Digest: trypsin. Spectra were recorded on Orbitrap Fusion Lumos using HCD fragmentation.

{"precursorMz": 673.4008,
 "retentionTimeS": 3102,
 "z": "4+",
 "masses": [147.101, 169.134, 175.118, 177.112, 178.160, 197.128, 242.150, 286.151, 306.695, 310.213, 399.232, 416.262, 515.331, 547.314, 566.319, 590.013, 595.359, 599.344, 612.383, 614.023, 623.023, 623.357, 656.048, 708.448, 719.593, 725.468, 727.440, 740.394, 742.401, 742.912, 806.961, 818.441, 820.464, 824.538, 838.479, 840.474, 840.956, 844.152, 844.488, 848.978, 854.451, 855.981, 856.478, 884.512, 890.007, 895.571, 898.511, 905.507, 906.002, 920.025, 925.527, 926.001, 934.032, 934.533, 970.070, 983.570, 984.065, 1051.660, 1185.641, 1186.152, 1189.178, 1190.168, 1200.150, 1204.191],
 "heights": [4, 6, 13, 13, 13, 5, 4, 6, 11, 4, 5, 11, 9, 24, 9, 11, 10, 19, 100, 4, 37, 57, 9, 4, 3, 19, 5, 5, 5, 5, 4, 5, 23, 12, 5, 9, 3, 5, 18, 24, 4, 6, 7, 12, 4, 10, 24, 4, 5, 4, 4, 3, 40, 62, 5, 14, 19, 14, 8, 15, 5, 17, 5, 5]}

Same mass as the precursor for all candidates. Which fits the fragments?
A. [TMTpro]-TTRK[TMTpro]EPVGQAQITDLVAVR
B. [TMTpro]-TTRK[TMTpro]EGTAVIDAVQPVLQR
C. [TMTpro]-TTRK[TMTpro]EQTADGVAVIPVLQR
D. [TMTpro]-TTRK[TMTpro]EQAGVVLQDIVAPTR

(C)
Compare the matched b and y ions: 1 for A, 6 for B, 20 for C and 1 for D.

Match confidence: 99%
Explained peaks: 175.118 is y1; 416.262 is y3; 515.331 is y4; 612.383 is y5; 306.695 is y5^2; 725.468 is y6; 824.538 is y7; 895.571 is y8; 1051.660 is y10; 727.440 is b7^2; 820.464 is b9^2; 547.314 is b9^3; 848.978 is b10^2; 566.319 is b10^3; 898.511 is b11^2; 599.344 is b11^3; 934.032 is b12^2; 623.023 is b12^3; 983.570 is b13^2; 656.048 is b13^3; 286.151 is y2-NH3; 399.232 is y3-NH3; 595.359 is y5-NH3; 708.448 is y6-NH3; 890.007 is b11-NH3^2; 169.134 is int PV-CO; 197.128 is int PV; 242.150 is int LQ; 310.213 is int VIP; 623.357 is b12^3 isotope; 934.533 is b12^2 isotope; 984.065 is b13^2 isotope